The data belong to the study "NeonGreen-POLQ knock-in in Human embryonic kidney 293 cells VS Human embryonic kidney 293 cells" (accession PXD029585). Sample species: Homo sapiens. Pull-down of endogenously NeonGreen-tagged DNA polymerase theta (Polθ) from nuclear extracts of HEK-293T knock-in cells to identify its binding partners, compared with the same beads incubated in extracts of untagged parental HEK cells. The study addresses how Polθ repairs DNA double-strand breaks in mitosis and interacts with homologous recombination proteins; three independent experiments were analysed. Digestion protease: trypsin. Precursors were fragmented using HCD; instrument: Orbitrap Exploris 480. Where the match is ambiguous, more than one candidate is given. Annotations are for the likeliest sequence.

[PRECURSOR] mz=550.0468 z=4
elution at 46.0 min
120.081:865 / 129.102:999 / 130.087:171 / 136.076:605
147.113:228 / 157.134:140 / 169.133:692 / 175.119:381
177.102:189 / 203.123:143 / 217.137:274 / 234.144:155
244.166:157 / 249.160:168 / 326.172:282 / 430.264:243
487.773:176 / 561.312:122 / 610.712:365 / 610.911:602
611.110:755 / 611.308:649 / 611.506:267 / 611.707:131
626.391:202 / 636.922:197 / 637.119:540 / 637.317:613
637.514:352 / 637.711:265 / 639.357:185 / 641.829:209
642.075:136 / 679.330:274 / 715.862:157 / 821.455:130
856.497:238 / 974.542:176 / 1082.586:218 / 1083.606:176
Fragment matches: 147.113: y1 +K; 234.144: y2 +S; 430.264: y4 +PV; 626.391: y6 +PV; 974.542: y9 +PNH; 487.773: y9++; 561.312: y10++ +F; 679.330: b6; 129.102: y1-H2O; 130.087: y1-NH3; 157.134: a2; 120.081: imm. F; 136.076: imm. Y
Best candidate: ALHHGYINGLFPNHPVPVSK
Match confidence: strong, 90%
Other possibilities: none found
Mass error: -0.5 ppm
Bond coverage: 7 of 19
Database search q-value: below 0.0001
Taxon: Homo sapiens